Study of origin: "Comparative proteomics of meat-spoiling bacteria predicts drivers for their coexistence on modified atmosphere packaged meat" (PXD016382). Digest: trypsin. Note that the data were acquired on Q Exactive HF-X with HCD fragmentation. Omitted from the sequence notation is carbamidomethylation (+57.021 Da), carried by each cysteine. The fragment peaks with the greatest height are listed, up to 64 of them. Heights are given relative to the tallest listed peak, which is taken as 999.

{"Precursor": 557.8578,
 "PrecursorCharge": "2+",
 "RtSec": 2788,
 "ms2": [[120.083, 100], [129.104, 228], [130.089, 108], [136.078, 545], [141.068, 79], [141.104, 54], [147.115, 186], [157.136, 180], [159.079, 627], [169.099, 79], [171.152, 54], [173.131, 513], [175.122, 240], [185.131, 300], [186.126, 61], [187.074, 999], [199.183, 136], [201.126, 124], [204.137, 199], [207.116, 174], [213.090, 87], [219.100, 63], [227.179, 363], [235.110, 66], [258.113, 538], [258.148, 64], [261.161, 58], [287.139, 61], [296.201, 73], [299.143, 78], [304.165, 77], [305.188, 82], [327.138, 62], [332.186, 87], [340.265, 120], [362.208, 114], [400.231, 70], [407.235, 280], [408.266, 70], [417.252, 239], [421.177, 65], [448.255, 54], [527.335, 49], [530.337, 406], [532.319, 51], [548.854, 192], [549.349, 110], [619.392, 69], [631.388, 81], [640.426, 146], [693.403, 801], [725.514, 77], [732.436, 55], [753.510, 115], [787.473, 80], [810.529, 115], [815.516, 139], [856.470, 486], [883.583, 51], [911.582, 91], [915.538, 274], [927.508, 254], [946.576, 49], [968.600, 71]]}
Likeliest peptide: RLGLSLLGTGK
Certainty: 60%
Alternative assignments: RLGISLLGTGK 30%
Leucine and isoleucine cannot be told apart here.
Peak assignments (top candidate):
147.115,y1+ +K
204.137,y2+ +G
305.188,y3+ +T
362.208,y4+ +G
527.335,b5+
640.426,b6+ +L
753.510,b7+ +L
810.529,b8+ +G
911.582,b9+ +T
968.600,b10+ +G
129.104,y1-H2O+
130.089,y1-NH3+
186.126,y2-H2O+
725.514,a7+
883.583,a9+
548.854,precursor-H2O++
549.349,precursor-NH3++
Probable co-eluting peptide: DAAYYIIER (2+, m/z 557.29): y1+ 175.122, b2+ 187.074, b3+ 258.113, y2+ 304.165, y3+ 417.252, b4+ 421.177, y4+ 530.337, y5+ 693.403, y6+ 856.470, y7+ 927.508